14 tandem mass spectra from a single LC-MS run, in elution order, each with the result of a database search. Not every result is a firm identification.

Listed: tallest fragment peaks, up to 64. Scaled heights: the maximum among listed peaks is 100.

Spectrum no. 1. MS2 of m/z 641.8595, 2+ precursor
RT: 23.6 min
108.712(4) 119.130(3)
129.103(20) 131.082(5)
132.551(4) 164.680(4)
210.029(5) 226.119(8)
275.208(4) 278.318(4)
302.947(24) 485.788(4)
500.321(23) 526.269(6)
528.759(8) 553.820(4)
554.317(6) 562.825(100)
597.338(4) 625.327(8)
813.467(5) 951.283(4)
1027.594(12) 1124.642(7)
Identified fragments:
m/z 275.208: y2 +KK
m/z 500.321: y4 +PQ
m/z 485.788: y9(2+)
m/z 1027.594: y10 +G
m/z 1124.642: y11 +P
m/z 562.825: y11(2+)
m/z 129.103: y1-18
m/z 553.820: y11-18(2+)
m/z 554.317: y11-17(2+)
m/z 131.082: a2
m/z 226.119: PQ internal
Candidate peptides:
1. SAPGGGSK[Acetyl]VPQKK, fairly confident, 90%
Monoisotopic mass: 1281.7041 Da
Precursor mass error: +0.3 ppm
Cleavages seen: 5 of 12
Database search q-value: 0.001
From protein: Nucleophosmin (NPM1, P06748)
Protein positions: 143-155

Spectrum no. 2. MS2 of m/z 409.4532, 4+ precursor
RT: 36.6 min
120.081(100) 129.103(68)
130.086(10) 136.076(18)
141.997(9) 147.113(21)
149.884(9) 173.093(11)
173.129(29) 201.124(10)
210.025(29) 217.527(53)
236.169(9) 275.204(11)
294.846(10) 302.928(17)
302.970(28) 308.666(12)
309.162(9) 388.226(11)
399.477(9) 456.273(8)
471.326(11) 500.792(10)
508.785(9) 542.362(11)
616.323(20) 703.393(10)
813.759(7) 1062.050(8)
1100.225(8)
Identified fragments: no ion series assigned
Candidate peptides: unidentified

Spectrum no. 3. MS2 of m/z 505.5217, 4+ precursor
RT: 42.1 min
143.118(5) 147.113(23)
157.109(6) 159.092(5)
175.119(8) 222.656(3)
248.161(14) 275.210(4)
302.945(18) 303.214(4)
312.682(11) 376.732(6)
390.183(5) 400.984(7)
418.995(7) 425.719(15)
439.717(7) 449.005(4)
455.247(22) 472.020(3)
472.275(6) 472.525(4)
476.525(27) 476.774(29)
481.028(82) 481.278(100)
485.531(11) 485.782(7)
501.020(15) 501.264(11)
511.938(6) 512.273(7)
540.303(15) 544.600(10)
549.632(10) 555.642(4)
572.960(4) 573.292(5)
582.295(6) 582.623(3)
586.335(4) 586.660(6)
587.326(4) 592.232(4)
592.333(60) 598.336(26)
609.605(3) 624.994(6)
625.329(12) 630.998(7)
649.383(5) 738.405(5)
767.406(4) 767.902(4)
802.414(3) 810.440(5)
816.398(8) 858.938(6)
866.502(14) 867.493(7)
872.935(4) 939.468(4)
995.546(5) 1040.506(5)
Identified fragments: no ion series assigned
Candidate peptides: unassigned

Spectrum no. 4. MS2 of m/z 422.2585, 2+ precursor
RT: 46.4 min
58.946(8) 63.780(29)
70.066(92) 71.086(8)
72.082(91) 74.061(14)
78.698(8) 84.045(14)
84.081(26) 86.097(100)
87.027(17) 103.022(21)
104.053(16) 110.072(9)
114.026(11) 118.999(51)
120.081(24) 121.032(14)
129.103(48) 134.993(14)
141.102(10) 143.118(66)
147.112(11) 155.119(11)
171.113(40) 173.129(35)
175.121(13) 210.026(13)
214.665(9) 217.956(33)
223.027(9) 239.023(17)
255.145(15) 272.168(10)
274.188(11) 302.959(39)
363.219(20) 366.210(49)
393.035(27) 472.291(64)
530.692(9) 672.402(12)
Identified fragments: no ion series assigned
Candidate peptides: unassigned

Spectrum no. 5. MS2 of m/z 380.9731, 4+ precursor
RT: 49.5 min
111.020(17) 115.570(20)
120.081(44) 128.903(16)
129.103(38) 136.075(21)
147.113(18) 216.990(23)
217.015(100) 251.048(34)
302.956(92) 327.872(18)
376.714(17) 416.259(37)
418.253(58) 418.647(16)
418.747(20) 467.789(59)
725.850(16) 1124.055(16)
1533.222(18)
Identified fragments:
m/z 418.253: y6(2+)
m/z 467.789: y7(2+) +V
m/z 129.103: b2(2+) +KK
m/z 376.714: precursor-17(4+)
m/z 120.081: imm. F
Candidate peptides:
1. KKQSDVMRFLLR, leaning, 75%

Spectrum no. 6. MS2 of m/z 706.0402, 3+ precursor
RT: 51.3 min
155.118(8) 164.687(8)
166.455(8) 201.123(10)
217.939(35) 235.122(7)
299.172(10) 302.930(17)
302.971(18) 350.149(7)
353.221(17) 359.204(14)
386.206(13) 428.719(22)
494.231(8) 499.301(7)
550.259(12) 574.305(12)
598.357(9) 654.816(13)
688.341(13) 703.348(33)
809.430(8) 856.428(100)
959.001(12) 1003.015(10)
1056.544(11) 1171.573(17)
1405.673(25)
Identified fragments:
m/z 359.204: y3 +PSR
m/z 574.305: y5 +SQ
m/z 688.341: y6 +N
m/z 856.428: y8 +PA
m/z 428.719: y8(2+)
m/z 1056.544: y10 +SL
m/z 1171.573: y11 +D
m/z 654.816: y12(2+) +H
m/z 1405.673: y13 +P
m/z 703.348: y13(2+)
m/z 809.430: y15(2+) +VL
m/z 201.123: b2 +LS
m/z 598.357: b5 +K[Acetyl]QV
m/z 353.221: b3-18
m/z 235.122: PH internal
m/z 299.172: K[Acetyl]Q internal
m/z 350.149: PHD internal
m/z 386.206: SK[Acetyl]Q internal
m/z 550.259: PHDSL internal
Candidate peptides:
1. LSK[Acetyl]QVLPHDSLPANSQPSR, leaning, 80%
2. [Acetyl]-LSKQVLPHDSLPANSQPSR, doubtful, 15%
Positional isomers that this scan does not fully resolve.
From protein: Histone acetyltransferase KAT6A (KAT6A, Q92794)
Protein positions: 846-864

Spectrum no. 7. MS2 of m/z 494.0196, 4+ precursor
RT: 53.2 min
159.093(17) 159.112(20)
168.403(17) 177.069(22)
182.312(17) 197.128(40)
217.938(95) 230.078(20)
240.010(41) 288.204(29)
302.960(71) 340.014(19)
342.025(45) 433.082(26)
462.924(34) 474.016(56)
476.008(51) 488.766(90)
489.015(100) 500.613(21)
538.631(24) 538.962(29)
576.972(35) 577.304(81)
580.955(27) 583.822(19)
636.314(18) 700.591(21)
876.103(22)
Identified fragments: no ion series assigned
Candidate peptides: unassigned

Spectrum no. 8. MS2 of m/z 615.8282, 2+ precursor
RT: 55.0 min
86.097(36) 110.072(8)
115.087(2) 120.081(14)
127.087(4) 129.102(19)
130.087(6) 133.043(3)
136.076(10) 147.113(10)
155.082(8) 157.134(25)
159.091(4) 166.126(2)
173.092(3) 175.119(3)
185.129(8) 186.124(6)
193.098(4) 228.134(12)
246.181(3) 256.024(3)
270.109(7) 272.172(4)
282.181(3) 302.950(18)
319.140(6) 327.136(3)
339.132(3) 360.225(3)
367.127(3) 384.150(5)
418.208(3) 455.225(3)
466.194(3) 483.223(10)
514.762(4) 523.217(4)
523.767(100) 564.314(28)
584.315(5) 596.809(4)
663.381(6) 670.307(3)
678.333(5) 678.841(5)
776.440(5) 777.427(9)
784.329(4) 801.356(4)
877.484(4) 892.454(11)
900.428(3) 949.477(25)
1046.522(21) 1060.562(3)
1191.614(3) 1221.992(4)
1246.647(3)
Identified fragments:
m/z 175.119: y1 +R
m/z 892.454: y7
m/z 949.477: y8 +G
m/z 1046.522: y9 +P
m/z 523.767: y9(2+)
m/z 185.129: b2 +LA
m/z 282.181: b3 +P
m/z 514.762: y9-18(2+)
m/z 157.134: a2
m/z 127.087: PG-28 internal
m/z 155.082: PG internal
m/z 86.097: imm. L/I
m/z 120.081: imm. F
Candidate peptides:
1. LAPGEK[Acetyl]AAFER, doubtful, 30%

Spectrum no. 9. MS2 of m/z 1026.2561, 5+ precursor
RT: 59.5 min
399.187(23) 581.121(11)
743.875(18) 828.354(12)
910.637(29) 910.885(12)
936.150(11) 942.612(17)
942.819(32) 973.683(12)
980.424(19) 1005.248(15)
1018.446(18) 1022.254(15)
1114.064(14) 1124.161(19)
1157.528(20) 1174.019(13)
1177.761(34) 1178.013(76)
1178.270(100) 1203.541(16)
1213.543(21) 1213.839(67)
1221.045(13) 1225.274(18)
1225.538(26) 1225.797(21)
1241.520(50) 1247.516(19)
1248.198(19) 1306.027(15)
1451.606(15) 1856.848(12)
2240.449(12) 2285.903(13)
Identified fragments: no ion series assigned
Candidate peptides: unidentified

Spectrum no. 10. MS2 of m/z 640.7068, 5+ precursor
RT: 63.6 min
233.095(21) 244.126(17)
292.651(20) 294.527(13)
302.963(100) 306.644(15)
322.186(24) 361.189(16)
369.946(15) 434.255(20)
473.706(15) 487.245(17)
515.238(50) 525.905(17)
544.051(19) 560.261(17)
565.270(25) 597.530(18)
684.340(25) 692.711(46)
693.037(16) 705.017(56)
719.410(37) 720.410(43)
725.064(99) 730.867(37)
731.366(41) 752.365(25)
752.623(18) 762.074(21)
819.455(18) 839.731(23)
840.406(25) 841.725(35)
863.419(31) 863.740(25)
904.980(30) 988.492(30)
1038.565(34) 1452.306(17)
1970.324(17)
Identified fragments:
m/z 322.186: y2 +FR
m/z 565.270: y4 +NE
m/z 730.867: y11(2+)
m/z 988.492: y16(2+)
m/z 705.017: y17(3+) +H
m/z 839.731: y20(3+) +MC[Carbamidomethyl]I
m/z 863.419: y21(3+) +A
m/z 515.238: b4
m/z 306.644: b5(2+) +P
m/z 487.245: a4
m/z 731.366: y11(2+) 13C
Candidate peptides:
1. RDGWPAMC[Carbamidomethyl]IHGDKSQPERDWVLNEFR, fairly confident, 90%
Monoisotopic mass: 3198.4876 Da
Precursor mass error: +3.1 ppm
Cleavages seen: 8 of 25
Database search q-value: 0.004
From protein: Probable ATP-dependent RNA helicase DDX17 (DDX17, Q92841)
Protein positions: 440-465

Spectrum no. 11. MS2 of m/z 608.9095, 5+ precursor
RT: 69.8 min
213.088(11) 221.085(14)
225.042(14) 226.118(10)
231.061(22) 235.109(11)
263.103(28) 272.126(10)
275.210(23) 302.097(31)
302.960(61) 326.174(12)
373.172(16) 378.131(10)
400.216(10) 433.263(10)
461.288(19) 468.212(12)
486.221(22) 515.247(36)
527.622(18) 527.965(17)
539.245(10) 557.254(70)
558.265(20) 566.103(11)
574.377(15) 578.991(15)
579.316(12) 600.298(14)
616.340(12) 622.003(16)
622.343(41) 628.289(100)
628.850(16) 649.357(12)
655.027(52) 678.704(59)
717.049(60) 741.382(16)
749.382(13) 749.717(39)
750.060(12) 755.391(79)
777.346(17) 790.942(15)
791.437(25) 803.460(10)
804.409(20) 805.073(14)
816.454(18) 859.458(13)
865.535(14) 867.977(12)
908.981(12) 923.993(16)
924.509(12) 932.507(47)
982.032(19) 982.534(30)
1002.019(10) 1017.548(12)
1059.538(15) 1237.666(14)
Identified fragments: no ion series assigned
Candidate peptides: no confident match

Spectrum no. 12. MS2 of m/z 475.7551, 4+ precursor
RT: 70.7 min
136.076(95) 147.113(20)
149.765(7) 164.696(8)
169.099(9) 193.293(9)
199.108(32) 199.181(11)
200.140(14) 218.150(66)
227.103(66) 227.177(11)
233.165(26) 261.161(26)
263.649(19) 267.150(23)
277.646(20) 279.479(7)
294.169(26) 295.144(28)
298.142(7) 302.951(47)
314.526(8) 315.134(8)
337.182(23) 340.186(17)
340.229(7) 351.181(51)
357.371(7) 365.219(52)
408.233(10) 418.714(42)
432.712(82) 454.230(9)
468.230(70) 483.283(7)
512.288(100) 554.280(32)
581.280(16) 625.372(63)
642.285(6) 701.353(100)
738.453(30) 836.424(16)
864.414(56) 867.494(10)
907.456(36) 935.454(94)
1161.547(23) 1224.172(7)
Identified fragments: no ion series assigned
Candidate peptides: none found

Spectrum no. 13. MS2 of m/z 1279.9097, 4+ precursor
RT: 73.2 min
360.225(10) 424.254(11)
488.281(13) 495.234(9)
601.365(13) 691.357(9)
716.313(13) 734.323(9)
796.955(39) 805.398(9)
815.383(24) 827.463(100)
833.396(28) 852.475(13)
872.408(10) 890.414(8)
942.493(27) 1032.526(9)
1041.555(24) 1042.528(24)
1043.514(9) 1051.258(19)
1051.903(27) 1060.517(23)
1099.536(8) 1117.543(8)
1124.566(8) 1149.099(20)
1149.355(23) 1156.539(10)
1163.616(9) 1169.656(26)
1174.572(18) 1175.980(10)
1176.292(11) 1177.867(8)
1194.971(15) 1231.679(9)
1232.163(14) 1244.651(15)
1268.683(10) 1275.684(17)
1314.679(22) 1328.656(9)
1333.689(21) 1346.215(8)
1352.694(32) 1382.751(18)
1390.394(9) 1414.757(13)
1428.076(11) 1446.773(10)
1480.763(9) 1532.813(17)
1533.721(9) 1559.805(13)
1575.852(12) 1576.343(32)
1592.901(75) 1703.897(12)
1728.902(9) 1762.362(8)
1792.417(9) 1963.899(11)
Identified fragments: no ion series assigned
Candidate peptides: not identified

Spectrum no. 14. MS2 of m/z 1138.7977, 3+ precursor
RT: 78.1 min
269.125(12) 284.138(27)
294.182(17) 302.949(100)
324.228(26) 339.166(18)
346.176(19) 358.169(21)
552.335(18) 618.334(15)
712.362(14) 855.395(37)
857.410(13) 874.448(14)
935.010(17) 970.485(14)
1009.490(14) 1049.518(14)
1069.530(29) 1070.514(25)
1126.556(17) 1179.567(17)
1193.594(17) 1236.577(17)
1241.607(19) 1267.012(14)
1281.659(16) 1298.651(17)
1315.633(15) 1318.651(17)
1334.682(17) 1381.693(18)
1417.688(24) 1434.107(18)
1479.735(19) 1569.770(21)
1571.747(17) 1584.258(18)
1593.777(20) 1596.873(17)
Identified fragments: no ion series assigned
Candidate peptides: unidentified

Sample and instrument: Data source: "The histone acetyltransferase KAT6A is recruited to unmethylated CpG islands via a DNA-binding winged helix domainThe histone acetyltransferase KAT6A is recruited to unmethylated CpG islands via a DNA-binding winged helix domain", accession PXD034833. The biological material was derived from Homo sapiens. The sample: strain: HEK293; material: cells; extract: FLAG immunoprecipitation. Proteolysis was carried out with trypsin. Note that the data were acquired on Q Exactive HF with HCD fragmentation.